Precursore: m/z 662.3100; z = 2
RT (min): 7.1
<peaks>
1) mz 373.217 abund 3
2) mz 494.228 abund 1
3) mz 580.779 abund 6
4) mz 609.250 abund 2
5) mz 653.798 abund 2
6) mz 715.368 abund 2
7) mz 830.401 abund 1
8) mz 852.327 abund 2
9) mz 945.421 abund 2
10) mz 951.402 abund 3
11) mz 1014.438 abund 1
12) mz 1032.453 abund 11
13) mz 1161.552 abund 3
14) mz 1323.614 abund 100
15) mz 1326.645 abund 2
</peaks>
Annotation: 1323.614 prec, 1032.453 y9, 580.779 y10^2, 951.402 b8, 373.217 y3, 715.368 y6, 653.798 prec-NH3^2, 852.327 b7, 609.250 b5, 945.421 y8, 830.401 y7, 1014.438 y9-H2O, 494.228 b4
Candidate sequences:
1. YKSDDENVPTR | 99%
Molecular formula: C55H86N16O22
Intensity explained: 97%
Bonds covered: 7 of 10
Source protein: L-fucose transporter (Amuc_1833, B2UN40)
Location: 221-231
Observed mass: 1322.605 Da
Order not fixed by the main ion series: E6-N7, P9-R11

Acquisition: Species of origin: Akkermansia muciniphila ATCC BAA-835. Experimental condition: strain: ATCC BAA-835; treatment: monoculture; medium: BHI base medium; material: cell pellet; time: 24 h. Digestion: trypsin. The mass spectrometer used for acquisition was timsTOF Pro.